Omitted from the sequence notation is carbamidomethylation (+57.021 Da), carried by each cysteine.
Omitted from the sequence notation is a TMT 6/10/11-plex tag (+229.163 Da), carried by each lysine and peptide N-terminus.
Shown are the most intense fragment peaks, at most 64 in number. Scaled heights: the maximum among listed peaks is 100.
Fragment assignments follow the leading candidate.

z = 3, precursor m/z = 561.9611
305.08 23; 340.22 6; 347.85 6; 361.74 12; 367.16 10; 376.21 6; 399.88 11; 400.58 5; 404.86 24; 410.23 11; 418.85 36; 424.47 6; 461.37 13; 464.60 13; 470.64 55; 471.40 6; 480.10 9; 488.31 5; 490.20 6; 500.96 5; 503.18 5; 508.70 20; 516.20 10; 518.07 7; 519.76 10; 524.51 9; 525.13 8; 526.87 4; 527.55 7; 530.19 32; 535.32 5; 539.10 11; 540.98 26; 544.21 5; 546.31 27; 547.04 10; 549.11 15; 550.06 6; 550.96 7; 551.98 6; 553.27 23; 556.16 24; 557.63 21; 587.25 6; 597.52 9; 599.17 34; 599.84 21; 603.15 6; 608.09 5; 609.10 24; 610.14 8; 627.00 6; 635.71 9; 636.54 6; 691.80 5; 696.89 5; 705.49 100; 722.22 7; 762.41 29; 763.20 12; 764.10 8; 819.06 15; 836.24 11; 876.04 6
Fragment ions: 367.16 b1+, 404.86 b5++, 461.37 b6++, 488.31 y4+, 539.10 y9++, 556.16 p-H2O+++, 599.17 b8++
Leading candidate: HLQAELCDALER
Confidence: 99%
Modifications: only the fixed ones | Elemental formula: C68[13C]4H119N20[15N]O23S | Calculated monoisotopic mass: 1682.8613 Da | Error: +0.1 ppm | Matched intensity: 14% | Bond coverage: 5 of 11 | Protein match: Cullin-9 (Cul9, Q80TT8) | Residues: 1722-1733 | Taxon: Mus musculus | Neutral mass: 1682.861 Da | Order not shown by the fragments: L2-Q3, A4-E5, C7-D8, A9-R12

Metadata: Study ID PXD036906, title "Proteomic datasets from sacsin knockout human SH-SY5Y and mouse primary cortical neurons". Species of origin: Mus musculus. The proteins were cleaved with trypsin. Fragmentation was carried out by CID. Fragment m/z values are accurate only to about 0.5.